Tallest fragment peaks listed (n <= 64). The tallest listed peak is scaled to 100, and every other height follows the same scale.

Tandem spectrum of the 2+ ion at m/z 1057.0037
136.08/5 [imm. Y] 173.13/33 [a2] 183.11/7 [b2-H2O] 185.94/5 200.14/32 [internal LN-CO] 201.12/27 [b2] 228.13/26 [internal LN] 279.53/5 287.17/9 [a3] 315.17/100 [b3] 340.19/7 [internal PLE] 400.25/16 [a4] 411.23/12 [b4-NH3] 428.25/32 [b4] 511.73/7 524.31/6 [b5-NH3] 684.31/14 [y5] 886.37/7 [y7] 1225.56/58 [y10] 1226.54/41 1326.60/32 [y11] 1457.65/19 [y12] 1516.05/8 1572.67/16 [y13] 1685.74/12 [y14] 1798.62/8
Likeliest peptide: SLNILDMTPLEAMNEMYK
Confidence: 0.99
Modifications: none | Chemical formula: C91H149N21O30S3 | Calculated monoisotopic mass: 2111.9941 Da | Precursor error: -0.6 ppm | Backbone bonds with an ion: 9 of 17 | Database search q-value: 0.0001 | From protein: DNA mismatch repair protein MutS (mutS, P49849) | Location: 835-852 | Organism: Bacillus subtilis | Residues whose order the peaks leave open: S1-L2, P9-E11, A12-M13, N14-K18

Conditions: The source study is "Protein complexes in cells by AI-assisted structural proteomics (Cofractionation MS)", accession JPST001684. Sample: Bacillus subtilis subsp. subtilis str. 168. Recorded for this sample: strain: 168. Digestion was done with trypsin. Instrument | Q Exactive.